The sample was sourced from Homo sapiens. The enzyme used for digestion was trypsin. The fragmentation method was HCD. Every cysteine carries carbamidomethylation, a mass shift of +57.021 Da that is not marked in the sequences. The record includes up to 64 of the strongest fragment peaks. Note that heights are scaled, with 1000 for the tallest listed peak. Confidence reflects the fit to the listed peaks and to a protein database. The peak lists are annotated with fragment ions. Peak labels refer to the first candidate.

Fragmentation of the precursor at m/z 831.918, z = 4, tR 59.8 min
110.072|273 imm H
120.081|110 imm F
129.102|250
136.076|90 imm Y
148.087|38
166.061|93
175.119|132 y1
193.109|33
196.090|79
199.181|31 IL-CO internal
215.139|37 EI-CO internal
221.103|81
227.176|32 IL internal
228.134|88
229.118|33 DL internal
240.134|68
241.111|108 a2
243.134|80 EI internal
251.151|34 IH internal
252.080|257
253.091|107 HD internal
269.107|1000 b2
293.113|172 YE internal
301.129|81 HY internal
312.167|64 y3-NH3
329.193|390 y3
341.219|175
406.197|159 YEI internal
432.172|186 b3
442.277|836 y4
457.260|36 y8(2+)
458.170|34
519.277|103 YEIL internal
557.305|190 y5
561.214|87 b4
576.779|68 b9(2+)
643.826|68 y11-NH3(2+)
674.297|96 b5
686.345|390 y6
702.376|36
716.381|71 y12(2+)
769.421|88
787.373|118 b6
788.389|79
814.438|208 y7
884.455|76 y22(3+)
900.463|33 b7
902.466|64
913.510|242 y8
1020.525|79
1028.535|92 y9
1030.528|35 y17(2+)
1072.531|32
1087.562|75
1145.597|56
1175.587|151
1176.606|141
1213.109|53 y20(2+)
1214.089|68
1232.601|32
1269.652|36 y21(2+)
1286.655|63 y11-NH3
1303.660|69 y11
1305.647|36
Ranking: {"MHYEILIHDLQEEIEKQFDVKEDIPGR": "99%"}
PTMs: none
Chemical formula: C148H230N38O47S
Share of listed intensity explained: 74%
Protein match: Mast cell carboxypeptidase A (CPA3, P15088)
Position in protein: 87-113
Taxon: Homo sapiens
Measured neutral mass: 3323.643 Da
Residues whose order the peaks leave open: M1-H2, H8-D9, Q11-E15, Q17-F18, P25-G26